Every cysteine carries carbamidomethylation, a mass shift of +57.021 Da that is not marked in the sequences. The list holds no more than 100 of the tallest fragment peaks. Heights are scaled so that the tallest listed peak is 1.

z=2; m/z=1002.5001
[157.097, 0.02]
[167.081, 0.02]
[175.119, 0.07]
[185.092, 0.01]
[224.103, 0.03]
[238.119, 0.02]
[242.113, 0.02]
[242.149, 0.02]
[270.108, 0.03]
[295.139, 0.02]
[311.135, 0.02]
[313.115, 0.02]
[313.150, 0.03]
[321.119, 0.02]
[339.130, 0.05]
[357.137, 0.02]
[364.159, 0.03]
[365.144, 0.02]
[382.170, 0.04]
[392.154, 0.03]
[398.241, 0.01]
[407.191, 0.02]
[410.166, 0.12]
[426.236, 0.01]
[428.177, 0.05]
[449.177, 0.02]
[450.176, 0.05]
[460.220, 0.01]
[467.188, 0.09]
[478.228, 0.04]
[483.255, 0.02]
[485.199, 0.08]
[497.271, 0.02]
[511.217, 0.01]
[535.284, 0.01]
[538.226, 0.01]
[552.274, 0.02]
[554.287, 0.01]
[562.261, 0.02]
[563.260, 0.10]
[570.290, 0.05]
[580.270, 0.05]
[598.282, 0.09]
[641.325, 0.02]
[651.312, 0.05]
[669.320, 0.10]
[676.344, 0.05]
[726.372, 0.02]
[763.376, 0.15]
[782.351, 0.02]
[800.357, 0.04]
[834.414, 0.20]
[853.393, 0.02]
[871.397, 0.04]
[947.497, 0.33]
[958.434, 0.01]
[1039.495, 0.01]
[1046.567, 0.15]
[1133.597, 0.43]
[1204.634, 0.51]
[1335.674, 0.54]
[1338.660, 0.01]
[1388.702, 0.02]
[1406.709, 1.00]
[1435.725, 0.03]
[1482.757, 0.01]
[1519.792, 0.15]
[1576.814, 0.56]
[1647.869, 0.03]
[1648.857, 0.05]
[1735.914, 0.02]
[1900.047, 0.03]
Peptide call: DGPSAGIAMASVIASILCDR
Estimated confidence: 99%
Other candidates: n/a
Modifications: only the fixed ones
Molecular formula: C83H142N24O29S2
Precursor mass error: +2.0 ppm
Explained intensity: 89%
From protein: Lon protease (lon, A0A6F8EKQ1)
Organism: Helicobacter pylori
Observed mass: 2002.986 Da
Stretches of unproven order: D1-P3, C18-D19
Interpreted peaks: [(157.097, "internal-PS-CO"), (167.081, "internal-PS-H2O"), (175.119, "y1"), (185.092, "internal-PS"), (242.113, "a3"), (242.149, "internal-AGI"), (270.108, "b3"), (313.150, "internal-GPSA"), (339.130, "b4-H2O"), (357.137, "b4"), (410.166, "b5-H2O"), (426.236, "internal-PSAGI"), (428.177, "b5"), (450.176, "y3"), (467.188, "b6-H2O"), (485.199, "b6"), (497.271, "internal-PSAGIA"), (563.260, "y4"), (570.290, "a7"), (580.270, "b7-H2O"), (598.282, "b7"), (641.325, "a8"), (651.312, "b8-H2O"), (669.320, "b8"), (676.344, "y5"), (763.376, "y6"), (782.351, "b9-H2O"), (800.357, "b9"), (834.414, "y7"), (853.393, "b10-H2O"), (871.397, "b10"), (947.497, "y8"), (958.434, "b11"), (1039.495, "b12-H2O"), (1046.567, "y9"), (1133.597, "y10"), (1204.634, "y11"), (1335.674, "y12"), (1388.702, "y13-H2O"), (1406.709, "y13"), (1519.792, "y14"), (1576.814, "y15")]

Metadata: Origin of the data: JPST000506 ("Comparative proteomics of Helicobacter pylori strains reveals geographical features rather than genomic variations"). Recorded for this sample: organism: Helicobacter pylori. Proteins were cut into peptides with trypsin.